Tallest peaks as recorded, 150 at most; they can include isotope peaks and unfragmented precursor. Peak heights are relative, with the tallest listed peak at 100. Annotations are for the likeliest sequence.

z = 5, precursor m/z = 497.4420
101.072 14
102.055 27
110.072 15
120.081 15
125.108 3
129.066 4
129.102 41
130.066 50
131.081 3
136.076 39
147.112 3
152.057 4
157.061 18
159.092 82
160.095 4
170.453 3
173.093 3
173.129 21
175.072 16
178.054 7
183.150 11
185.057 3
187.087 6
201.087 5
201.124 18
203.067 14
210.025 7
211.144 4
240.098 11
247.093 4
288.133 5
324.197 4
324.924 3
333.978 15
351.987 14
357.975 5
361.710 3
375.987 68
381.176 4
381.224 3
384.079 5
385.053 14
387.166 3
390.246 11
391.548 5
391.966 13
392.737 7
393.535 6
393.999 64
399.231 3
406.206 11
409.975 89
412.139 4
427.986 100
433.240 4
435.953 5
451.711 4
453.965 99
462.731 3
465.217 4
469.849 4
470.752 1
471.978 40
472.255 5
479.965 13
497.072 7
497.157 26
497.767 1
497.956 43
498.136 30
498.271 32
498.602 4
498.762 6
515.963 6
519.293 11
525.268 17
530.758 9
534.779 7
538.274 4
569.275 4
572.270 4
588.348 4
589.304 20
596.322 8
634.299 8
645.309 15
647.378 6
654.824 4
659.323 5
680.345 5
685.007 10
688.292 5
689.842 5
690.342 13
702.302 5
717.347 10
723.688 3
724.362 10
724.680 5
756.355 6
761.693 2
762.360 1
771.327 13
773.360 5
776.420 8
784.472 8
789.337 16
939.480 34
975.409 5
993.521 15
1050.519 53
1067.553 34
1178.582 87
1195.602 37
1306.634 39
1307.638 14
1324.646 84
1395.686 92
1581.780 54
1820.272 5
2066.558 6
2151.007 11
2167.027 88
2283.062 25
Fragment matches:
1395.69	y11
1178.58	y9-NH3
1324.65	y10
159.09	immonium W
1581.78	y12
1050.52	y8-NH3
129.10	y1-H2O
1306.63	y10-H2O
136.08	immonium Y
1195.60	y9
1067.55	y8
939.48	y7
102.06	immonium E
2283.06	y18
173.13	a2
589.30	y9-H2O(2+)
201.12	b2
525.27	y8-H2O(2+)
175.07	internal-SD-CO
1307.64	y10-H2O+i
203.07	internal-SD
101.07	immonium Q
519.29	y4
2151.01	y17-NH3
390.25	y3
685.01	y16(3+)
776.42	y6
647.38	y5
702.30	b6
201.09	internal-AE
689.84	y11-NH3(2+)
288.13	internal-TW
160.10	immonium W+i
324.20	y5(2+)
451.71	b8(2+)
147.11	y1
173.09	internal-AE-CO
387.17	internal-WAE
185.06	internal-SD-H2O
761.69	y18(3+)
Possible peptides:
- LSDDDRVTWAEQQYEKERSK (99%)
Molecular formula: C105H163N31O39; Calculated monoisotopic mass: 2482.1724 Da; Error: +0.5 ppm; Cleavages seen: 14 of 19; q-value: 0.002; Observed mass: 2482.174 Da

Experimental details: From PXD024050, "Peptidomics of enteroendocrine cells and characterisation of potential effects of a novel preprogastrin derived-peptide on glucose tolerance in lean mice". The sample was obtained from Mus musculus. The samples were not digested with a protease. What were the spectra measured on? Q Exactive.